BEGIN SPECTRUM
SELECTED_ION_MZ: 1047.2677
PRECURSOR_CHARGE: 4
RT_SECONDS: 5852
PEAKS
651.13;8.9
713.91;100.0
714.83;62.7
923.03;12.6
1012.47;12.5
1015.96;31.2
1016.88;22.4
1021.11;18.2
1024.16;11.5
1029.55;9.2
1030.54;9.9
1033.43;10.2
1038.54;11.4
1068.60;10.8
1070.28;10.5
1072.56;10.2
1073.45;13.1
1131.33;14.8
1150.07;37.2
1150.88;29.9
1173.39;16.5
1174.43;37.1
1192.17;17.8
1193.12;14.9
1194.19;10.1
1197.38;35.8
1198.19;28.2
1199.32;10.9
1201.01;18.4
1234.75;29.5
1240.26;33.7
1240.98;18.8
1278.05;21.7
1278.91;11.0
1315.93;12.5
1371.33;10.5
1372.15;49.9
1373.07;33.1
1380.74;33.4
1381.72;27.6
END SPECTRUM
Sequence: QNLLQAAGNVGQASGELLQQIGESDTDPHFQDVLMQLAK and a sodium ion in place of a proton (+21.982 Da), position not fixed by the fragments
P(correct): 40%
Not ruled out: other (60%)
Measured neutral mass: 4185.042 Da
Fragment matches: 713.91 y12++, 923.03 y16++, 1015.96 y18++, 1038.54 a11, 1072.56 y19++, 1150.07 y32+++, 1197.38 y34+++, 1201.01 y21++, 1240.26 y35+++, 1380.74 b27++

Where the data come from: The peptides come from proteins digested with trypsin. Dissociation method: CID. MS2 resolution: low (0.5 m/z tolerance).